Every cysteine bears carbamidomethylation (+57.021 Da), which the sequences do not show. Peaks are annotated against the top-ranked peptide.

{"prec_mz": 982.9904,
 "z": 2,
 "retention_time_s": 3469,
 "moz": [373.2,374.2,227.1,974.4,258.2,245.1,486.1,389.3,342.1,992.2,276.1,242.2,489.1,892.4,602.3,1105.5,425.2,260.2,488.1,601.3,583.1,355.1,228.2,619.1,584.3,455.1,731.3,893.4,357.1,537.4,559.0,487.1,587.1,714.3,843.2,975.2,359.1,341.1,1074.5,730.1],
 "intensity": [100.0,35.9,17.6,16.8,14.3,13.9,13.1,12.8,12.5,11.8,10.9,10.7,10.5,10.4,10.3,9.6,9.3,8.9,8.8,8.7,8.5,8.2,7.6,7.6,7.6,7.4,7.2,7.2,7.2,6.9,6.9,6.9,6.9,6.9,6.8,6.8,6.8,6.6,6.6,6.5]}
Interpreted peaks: {"373.2": "y3", "374.2": "y3 iso1", "227.1": "b2-H2O", "974.4": "b8", "258.2": "y2-H2O", "245.1": "b2", "486.1": "y4", "276.1": "y2", "489.1": "b4", "892.4": "y8", "602.3": "b5", "355.1": "y3-H2O", "893.4": "y8 iso1", "843.2": "b7-H2O", "975.2": "b8 iso1"}
Putative IDs:
  M(ox)PEDLQMLVFSATIPEK, probability 0.99
Mods: oxidation on M1 | Calculated monoisotopic mass: 1963.9635 Da | Error: +1.4 ppm | Backbone bonds with an ion: 8 of 16 | Residues the ladder does not order: M1-P2, E3-D4, Q6-L8, F10-T13, E16-K17

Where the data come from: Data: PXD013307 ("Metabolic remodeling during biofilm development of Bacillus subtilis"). The sample under study is from Bacillus subtilis subsp. subtilis NCIB 3610 = ATCC 6051 = DSM 10. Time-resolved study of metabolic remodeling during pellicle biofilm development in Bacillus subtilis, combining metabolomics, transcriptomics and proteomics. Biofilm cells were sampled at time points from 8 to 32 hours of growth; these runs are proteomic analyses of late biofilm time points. Conditions of this sample: strain: NCIB 3610; material: pellicle biofilm cells; time: 32 h. For digestion, trypsin was used. The experiment used HCD for fragmentation. MS2 resolution: low (0.5 m/z tolerance).